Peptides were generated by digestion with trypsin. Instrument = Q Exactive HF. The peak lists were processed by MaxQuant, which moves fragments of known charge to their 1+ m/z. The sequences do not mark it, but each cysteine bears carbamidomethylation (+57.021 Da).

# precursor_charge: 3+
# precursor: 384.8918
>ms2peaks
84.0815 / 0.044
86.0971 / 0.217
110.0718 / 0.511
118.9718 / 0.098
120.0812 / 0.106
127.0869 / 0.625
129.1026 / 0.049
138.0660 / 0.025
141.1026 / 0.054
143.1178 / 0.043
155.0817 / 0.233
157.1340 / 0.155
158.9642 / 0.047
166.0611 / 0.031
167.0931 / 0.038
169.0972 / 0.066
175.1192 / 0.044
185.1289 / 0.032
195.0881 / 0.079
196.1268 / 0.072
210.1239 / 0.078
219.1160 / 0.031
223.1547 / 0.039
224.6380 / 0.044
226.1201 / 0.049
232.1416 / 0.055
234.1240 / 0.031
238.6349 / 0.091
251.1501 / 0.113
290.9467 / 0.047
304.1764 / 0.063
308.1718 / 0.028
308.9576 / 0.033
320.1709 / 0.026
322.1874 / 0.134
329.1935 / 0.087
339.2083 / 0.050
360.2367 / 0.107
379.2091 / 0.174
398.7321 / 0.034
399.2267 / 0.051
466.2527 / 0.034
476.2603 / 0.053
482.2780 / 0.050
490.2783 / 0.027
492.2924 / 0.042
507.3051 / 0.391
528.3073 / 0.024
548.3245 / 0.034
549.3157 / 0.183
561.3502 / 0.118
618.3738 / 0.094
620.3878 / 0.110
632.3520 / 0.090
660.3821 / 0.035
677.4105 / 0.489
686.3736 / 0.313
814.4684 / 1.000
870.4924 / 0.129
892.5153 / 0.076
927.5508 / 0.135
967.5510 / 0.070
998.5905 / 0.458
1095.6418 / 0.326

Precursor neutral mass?
Evaluating 3 × (m/z − 1.00728) gives 1151.654 Da.

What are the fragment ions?
84.0815 = imm K-NH3, 86.0971 = imm L/I, 110.0718 = imm H, 120.0812 = imm F, 127.0869 = a2, 129.1026 = y1-H2O, 141.1026 = PA-CO internal, 155.0817 = b2, 157.1340 = AL-CO internal, 167.0931 = HG-CO internal, 169.0972 = PA internal, 185.1289 = AL internal, 195.0881 = HG internal, 223.1547 = LH-CO internal, 226.1201 = b3, 238.6349 = b5^2+, 251.1501 = LH internal, 308.1718 = LHG internal, 322.1874 = ALH internal, 360.2367 = y3, 379.2091 = ALHG internal, 399.2267 = y7-NH3^2+, 476.2603 = b5, 490.2783 = y4-NH3, 507.3051 = y4, 548.3245 = y10^2+, 620.3878 = y5, 660.3821 = y6-NH3, 677.4105 = y6, 814.4684 = y7, 927.5508 = y8, 998.5905 = y9, 1095.6418 = y10

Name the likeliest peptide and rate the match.
GPALHGLFGRK
ID confidence: secure
Other candidates: none

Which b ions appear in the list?
b2, b3 and b5.

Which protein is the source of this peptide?
Cytochrome c (BJF96_g4246, A0A2J8FGF0), residues 32 to 42.